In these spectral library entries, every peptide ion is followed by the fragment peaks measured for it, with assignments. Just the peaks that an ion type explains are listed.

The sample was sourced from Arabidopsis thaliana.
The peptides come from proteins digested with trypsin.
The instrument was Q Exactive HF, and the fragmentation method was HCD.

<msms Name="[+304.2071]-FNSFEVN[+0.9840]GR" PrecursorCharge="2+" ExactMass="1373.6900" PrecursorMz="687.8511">
<productMz>102.055 112.087 120.081 158.092 175.119 215.114 232.140 305.214 330.142 347.168 349.151 364.149 424.288 446.236 452.281 478.192 566.326 575.279 635.346 653.357 722.348 772.430 800.423 809.378 906.395 923.421 929.469 1143.561</productMz>
<RelativeIntensity>7 5 33 10 14 8 100 15 4 4 2 2 4 8 6 3 5 2 2 8 2 3 4 4 2 4 7 3</RelativeIntensity>
<assignment>"Imm-E" "Imm-R-NH3" "Imm-F" "y1-NH3+" "y1+" "y2-NH3+" "y2+" "tag ion" "y3-NH3+" "y3+" "internal NSF" "internal SFE" "a1+" "y4+" "b1+" "internal NSFE" "b2+" "y5+" "b3-H2O+" "b3+" "y6+" "a4+" "b4+" "y7+" "y8-NH3+" "y8+" "b5+" "b7+"</assignment>
</msms>
Certainty: very high, 99%

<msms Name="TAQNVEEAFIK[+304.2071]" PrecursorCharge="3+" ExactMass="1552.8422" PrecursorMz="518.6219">
<productMz>101.071 102.055 120.081 145.097 155.082 173.092 282.705 284.124 301.149 305.214 312.118 330.129 415.193 451.320 497.235 514.261 564.404 626.280 643.303 711.474 772.352 843.390</productMz>
<RelativeIntensity>10 9 77 4 5 5 2 2 2 10 2 4 4 100 4 4 27 2 2 4 3 2</RelativeIntensity>
<assignment>"Imm-Q" "Imm-E" "Imm-F" "a2+" "b2-H2O+" "b2+" "y2++" "b3-NH3+" "b3+" "tag ion" "internal EEA-H2O" "internal EEA" "b4+" "y1+" "b5-NH3+" "b5+" "y2+" "b6-NH3+" "b6+" "y3+" "b7+" "b8+"</assignment>
</msms>
Certainty: very high, 99%

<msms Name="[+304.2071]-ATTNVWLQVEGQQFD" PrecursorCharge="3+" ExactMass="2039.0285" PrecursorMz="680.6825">
<productMz>101.071 102.055 120.081 159.092 169.061 186.087 187.072 198.087 200.139 201.123 211.107 216.097 228.134 229.118 242.150 248.139 257.124 272.176 276.134 281.113 297.119 300.170 305.214 314.146 315.129 339.166 341.218 357.176 376.251 391.160 414.197 428.230 443.188 459.288 477.299 560.335 578.346 664.389 674.377 692.389 763.462 791.456 949.540 977.535 1090.621</productMz>
<RelativeIntensity>21 7 100 100 7 15 3 5 5 5 4 4 5 8 12 3 3 6 2 15 18 5 9 6 5 4 3 3 15 6 4 5 2 4 12 7 12 6 6 81 15 88 3 15 5</RelativeIntensity>
<assignment>"Imm-Q" "Imm-E" "Imm-F" "Imm-W" "internal EG-H2O" "internal GQ" "internal EG" "internal TN-H2O" "internal QV-CO" "internal VE-CO" "internal VE-H2O" "internal TN" "internal QV" "internal VE" "internal LQ" "internal QF-CO" "internal QQ" "internal WL-CO" "internal QF" "y2+" "internal EGQ-H2O" "internal WL" "tag ion" "internal GQQ" "internal EGQ" "internal QVE-H2O" "internal LQV" "internal QVE" "b1+" "y3-H2O+" "internal QVEG" "internal WLQ" "internal EGQQ" "b2-H2O+" "b2+" "b3-H2O+" "b3+" "a4+" "b4-H2O+" "b4+" "a5+" "b5+" "a6+" "b6+" "b7+"</assignment>
</msms>
Certainty: very high, 99%